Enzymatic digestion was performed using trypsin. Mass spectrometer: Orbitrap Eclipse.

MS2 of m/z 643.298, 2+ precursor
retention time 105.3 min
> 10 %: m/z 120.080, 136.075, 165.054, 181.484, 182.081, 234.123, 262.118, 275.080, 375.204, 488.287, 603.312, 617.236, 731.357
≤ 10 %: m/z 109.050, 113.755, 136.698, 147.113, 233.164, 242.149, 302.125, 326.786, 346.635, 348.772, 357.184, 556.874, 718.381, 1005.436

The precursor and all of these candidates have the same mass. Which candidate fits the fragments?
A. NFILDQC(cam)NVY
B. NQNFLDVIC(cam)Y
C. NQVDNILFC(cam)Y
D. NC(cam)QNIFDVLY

Option A: NFILDQC(cam)NVY. b and y ions matched in the spectrum: 6 for A, 1 for B, 1 for C and 2 for D.

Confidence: 0.99
What each peak is: 120.080 = imm. F; 136.075 = imm. Y; 182.081 = y1; 234.123 = a2; 262.118 = b2; 275.080 = internal C(cam)N; 375.204 = b3; 488.287 = b4; 603.312 = b5; 1005.436 = b8